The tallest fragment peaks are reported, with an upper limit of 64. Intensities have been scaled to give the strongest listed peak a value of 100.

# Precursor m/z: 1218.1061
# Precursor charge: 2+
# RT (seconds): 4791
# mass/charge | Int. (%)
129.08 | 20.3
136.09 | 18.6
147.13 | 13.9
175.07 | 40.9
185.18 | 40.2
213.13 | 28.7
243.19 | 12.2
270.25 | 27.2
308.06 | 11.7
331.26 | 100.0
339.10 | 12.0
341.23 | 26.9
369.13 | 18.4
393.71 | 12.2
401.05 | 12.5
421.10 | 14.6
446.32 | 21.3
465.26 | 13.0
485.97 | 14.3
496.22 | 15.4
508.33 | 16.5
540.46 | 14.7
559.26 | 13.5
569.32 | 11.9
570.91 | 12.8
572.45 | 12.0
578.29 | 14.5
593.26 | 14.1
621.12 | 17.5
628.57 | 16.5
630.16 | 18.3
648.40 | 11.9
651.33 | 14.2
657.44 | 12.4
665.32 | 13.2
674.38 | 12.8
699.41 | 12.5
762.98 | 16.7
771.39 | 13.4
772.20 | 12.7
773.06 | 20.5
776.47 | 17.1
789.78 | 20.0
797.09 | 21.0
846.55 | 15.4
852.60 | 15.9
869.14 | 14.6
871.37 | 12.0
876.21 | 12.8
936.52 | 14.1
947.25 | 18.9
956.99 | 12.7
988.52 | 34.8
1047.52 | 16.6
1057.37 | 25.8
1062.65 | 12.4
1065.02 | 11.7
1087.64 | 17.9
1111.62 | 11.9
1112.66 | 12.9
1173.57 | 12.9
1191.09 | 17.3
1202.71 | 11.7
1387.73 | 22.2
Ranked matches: {"LVGVSGYEAATGQDVTQEAIDGVR": "confident"}
PTMs: none
Formula: C103H167N29O39
Theoretical neutral mass: 2434.1976 Da
Precursor error: +0.0 ppm
Explained intensity: 40%
Bond coverage: 13 of 23
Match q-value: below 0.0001
Order taken from the database: L1-V2, S5-A9, A10-T11, G12-Q13, T16-E18, G22-V23
Ion assignments:
imm. Y	136.09
y_1	175.07
a_2	185.18
b_2	213.13
b_3	270.25
y_3	331.26
a_4	341.23
b_4	369.13
y_4	446.32
y_5	559.26
y_6	630.16
a_7	648.40
b_9	876.21
y_9	988.52
y_10	1087.64
y_11	1202.71
y_13	1387.73

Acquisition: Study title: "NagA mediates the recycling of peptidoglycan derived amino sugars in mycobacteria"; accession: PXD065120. The biological material was derived from Mycolicibacterium smegmatis. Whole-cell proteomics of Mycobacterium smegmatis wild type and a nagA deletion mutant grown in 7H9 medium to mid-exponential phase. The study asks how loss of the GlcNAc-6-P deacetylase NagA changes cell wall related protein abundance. Sample details: material: whole cells; medium: Middlebrook 7H9; time: mid-exponential phase (OD600 0.8); genotype: nagA deletion mutant. Enzymatic digestion was performed using trypsin. Instrument used: Orbitrap Fusion. Fragments were measured at unit resolution, so match them within 0.5 m/z.